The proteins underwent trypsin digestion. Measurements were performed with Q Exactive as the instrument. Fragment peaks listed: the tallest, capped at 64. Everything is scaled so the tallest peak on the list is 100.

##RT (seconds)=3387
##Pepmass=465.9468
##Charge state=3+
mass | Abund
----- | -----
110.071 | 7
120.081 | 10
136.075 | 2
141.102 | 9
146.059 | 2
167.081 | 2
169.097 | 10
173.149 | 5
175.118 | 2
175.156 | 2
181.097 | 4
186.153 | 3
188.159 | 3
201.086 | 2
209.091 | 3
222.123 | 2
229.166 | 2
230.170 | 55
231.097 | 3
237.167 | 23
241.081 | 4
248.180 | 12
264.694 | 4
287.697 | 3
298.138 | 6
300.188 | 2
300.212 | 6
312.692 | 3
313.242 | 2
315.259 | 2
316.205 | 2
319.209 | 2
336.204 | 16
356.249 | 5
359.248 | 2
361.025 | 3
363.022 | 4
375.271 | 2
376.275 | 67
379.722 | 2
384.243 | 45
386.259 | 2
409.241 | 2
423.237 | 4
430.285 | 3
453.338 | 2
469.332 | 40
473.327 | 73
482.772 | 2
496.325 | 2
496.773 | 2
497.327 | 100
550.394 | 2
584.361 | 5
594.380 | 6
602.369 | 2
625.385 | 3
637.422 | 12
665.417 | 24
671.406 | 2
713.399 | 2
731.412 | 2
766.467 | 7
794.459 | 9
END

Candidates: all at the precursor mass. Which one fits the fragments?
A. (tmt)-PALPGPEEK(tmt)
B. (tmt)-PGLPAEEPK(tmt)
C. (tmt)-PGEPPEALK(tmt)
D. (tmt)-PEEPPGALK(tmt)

B

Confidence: near certain, 99%
Peak identities:
ion	m/z
b3	497.327
y2	473.327
y1	376.275
whole tag	230.170
b2	384.243
a3	469.332
b5	665.417
y2^2	237.167
a5	637.422
internal PA	169.097
internal PA-28	141.102
b6	794.459
a6	766.467
internal PAE	298.138
b4	594.380
y3-18	584.361
a2	356.249
y1-17	359.248
internal AE	201.086
y3	602.369
y4-18	713.399
y4	731.412